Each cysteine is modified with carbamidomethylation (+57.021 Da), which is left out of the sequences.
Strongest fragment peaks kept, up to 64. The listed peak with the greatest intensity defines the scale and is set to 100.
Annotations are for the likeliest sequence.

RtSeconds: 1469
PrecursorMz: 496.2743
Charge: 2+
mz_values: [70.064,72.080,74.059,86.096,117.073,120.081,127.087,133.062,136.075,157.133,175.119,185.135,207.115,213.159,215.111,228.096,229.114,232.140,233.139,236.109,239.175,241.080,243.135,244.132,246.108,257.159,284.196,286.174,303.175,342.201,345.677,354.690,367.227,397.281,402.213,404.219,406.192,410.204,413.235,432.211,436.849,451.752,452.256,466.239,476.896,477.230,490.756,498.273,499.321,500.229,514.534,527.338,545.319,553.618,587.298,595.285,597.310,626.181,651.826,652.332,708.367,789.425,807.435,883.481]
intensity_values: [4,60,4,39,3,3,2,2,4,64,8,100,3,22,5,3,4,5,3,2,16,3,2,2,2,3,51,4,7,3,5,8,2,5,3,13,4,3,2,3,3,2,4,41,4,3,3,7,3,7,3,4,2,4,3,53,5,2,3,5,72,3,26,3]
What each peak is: 175.119 (y1 +R), 232.140 (y2 +G), 303.175 (y3 +A), 466.239 (y4 +Y), 595.285 (y5 +E), 708.367 (y6 +L), 354.690 (y6 2+), 807.435 (y7 +V), 404.219 (y7 2+), 284.196 (b3 +ALV), 397.281 (b4 +L), 215.111 (y2-NH3), 345.677 (y6-H2O 2+), 789.425 (y7-H2O), 451.752 (y8-H2O 2+), 452.256 (y8-NH3 2+), 157.133 (a2), 213.159 (internal LV), 243.135 (internal LE), 342.201 (internal VLE), 477.230 (internal LEYA), 72.080 (immonium V), 86.096 (immonium L/I), 136.075 (immonium Y)
Call: ALVLEYAGR
Estimated probability: 0.90
PTMs: none | Chemical formula: C45H74N12O13 | Precursor error: -15.9 ppm | Explained intensity: 68% | Bonds covered: 7 of 8 | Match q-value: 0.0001 | Measured neutral mass: 990.534 Da | Order not shown by the fragments: A1-L2

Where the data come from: Organism: Pseudomonas taiwanensis. The study tests whether the three respiratory-chain NADH dehydrogenases of the obligate aerobe Pseudomonas taiwanensis are essential, and how knocking out their genes affects physiology and metabolism. Proteomes of wild type and knockout strains were sampled at early, mid and late exponential growth. Conditions of this sample: strain: VLB120; material: cells. Digestion protease: trypsin. Data were collected on 6550 iFunnel Q-TOF LC/MS.